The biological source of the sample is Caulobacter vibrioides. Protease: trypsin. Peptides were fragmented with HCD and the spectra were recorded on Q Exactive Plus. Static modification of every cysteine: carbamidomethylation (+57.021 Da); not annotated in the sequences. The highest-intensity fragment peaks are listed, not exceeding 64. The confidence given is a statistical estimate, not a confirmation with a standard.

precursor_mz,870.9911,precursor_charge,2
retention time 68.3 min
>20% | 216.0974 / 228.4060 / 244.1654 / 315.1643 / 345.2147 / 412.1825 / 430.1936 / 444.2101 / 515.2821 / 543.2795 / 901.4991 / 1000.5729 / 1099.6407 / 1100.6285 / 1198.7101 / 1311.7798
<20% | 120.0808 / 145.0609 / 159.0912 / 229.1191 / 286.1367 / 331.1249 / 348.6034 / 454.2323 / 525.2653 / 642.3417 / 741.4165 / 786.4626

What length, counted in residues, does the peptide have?
A total of 18 residues.

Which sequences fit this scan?
SGAVDIVVVDSVAALTPK
Match probability: 99%
Other candidates: none in contention

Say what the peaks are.
ion	m/z
y12	1198.7101
y11	1099.6407
y10	1000.5729
b3	216.0974
b5	430.1936
b4	315.1643
y2	244.1654
y9	901.4991
y13	1311.7798
b5-H2O	412.1825
b6	543.2795
y3	345.2147
a6	515.2821
b7	642.3417
b8	741.4165
y8	786.4626
b2	145.0609
int DI	229.1191
b6-H2O	525.2653

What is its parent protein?
Protein RecA (recA, B8H3I7), residues 146 to 163.